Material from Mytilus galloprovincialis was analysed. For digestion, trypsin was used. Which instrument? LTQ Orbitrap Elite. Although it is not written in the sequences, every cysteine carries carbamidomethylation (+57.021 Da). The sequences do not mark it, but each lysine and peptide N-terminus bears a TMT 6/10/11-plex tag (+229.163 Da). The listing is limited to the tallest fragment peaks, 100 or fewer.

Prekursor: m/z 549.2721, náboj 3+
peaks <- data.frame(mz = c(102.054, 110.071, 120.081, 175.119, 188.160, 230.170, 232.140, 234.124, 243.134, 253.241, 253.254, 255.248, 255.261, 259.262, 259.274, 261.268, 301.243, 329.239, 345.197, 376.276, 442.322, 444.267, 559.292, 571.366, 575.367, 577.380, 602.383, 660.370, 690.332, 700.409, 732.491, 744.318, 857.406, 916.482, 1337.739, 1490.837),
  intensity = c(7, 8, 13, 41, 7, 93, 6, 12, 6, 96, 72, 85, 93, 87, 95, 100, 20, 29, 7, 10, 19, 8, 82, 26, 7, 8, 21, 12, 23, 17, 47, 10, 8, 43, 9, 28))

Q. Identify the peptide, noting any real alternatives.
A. DVDMVLCTNHGR, 99%

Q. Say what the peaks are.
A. 230.170 is cleaved tag; 559.292 is b3; 175.119 is y1; 690.332 is b4; 744.318 is y6; 110.071 is imm H; 857.406 is y7; 444.267 is b2; 345.197 is b1; 232.140 is y2

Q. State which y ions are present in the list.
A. y1, y2, y6 and y7.

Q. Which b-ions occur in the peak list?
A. b1, b2, b3 and b4.

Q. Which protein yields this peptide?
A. carbonic anhydrase (MGAL_10B080306, A0A8B6EZE4), residues 80 to 91; the same sequence is also encoded elsewhere (other genes: 1).